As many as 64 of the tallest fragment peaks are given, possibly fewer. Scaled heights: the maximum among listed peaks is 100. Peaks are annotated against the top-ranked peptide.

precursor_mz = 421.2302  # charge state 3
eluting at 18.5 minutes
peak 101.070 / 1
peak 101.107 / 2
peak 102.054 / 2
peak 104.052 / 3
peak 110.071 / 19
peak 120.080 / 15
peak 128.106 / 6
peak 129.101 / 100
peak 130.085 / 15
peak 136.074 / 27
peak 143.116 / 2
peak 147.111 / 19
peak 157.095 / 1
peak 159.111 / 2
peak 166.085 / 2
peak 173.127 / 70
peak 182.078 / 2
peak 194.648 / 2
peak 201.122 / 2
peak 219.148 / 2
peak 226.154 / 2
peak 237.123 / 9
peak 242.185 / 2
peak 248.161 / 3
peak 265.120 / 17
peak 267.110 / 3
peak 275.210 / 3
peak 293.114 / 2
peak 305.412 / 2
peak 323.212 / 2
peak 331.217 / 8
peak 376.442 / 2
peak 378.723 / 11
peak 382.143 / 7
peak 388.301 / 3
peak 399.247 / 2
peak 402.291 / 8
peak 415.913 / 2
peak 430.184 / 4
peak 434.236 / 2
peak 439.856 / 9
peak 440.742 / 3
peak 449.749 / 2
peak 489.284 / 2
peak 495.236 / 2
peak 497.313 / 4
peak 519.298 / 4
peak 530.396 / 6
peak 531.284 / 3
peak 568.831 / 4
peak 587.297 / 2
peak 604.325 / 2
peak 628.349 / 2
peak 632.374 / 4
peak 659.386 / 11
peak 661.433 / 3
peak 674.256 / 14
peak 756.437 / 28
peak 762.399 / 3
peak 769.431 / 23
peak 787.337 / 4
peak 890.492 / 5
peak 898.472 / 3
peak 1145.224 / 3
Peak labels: 147.111 is y(1) +K, 275.210 is y(2) +K, 388.301 is y(3) +I, 194.648 is y(3)^2+, 632.374 is y(5) +ED, 769.431 is y(6) +H, 898.472 is y(7) +E, 449.749 is y(7)^2+, 531.284 is y(8)^2+ +Y, 201.122 is b(2) +SI, 129.101 is y(1)-H2O, 130.085 is y(1)-NH3, 440.742 is y(7)-H2O^2+, 173.127 is a(2), 382.143 is internal HED, 430.184 is internal YEH, 101.107 is imm K, 102.054 is imm E, 110.071 is imm H, 136.074 is imm Y
Proposed sequence: SIYEHEDIKK
Probability: 0.99
Calculated mass: 1260.6350 Da | Cleavages seen: 7 of 9 | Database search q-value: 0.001 | Species: Homo sapiens | Precursor neutral mass: 1260.669 Da | Order taken from the database: S1-I2, E6-D7

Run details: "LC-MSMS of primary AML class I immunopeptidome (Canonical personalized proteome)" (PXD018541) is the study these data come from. The sample material stems from Homo sapiens. The sample: material: leukemic blasts; clinical group: acute myeloid leukemia; extract: MHC class I peptides. Undigested sample; no protease applied. What were the spectra measured on? Q Exactive HF.